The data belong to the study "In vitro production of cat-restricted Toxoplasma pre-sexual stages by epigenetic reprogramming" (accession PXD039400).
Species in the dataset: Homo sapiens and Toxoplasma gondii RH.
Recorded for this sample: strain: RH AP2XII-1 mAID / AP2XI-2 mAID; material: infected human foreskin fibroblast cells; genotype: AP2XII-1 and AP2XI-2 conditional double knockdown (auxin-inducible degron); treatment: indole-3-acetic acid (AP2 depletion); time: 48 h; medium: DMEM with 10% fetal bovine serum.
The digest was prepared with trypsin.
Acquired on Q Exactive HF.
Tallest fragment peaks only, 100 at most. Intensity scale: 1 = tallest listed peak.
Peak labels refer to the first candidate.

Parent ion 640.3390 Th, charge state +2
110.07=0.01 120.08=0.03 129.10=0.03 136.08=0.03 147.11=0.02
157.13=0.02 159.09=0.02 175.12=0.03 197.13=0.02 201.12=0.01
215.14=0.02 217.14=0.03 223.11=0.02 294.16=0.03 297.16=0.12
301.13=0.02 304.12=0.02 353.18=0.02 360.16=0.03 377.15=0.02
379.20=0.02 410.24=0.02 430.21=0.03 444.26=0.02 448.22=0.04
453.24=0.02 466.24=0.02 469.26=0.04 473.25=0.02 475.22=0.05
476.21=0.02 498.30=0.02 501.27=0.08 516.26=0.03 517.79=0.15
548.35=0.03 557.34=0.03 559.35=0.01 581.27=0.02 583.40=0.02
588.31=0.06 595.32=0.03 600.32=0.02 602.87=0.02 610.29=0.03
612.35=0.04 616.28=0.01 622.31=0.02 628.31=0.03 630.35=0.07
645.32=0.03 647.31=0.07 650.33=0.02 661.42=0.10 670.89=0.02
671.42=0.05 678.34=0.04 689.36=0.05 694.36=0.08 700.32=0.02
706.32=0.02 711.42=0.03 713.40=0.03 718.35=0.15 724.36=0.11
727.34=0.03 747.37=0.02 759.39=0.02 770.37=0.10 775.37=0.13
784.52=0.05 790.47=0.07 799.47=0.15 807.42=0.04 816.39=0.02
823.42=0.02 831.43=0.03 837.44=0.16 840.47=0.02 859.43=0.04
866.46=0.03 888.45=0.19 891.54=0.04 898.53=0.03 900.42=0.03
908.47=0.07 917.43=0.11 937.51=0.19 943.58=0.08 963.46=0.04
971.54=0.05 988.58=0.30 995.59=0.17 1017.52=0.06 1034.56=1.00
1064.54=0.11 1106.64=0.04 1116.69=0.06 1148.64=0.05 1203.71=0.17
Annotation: 129.10 y1-H2O+, 147.11 y1+, 217.14 a2+, 360.16 b3+, 473.25 b4+, 581.27 y5+, 694.36 y6+, 807.42 y7+, 1017.52 y9-H2O+, 1148.64 y10+
Candidate: MIDLILATDM(+15.99)K (confidence 90%)
Modifications: oxidation on M10 | Calculated monoisotopic mass: 1278.6563 Da | Explained intensity: 6% | Cleavages seen: 6 of 10 | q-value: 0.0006 | Observed mass: 1278.663 Da | Residues whose order the peaks leave open: I2-D3, A7-M10
Likely interfering peptide: DGFGVPAQIPPEVSQHIK/3 at m/z 640.34, with 377.15 b4+, 476.21 b5+, 612.35 y5+, 711.42 y6+, 840.47 y7+, 1034.56 y9+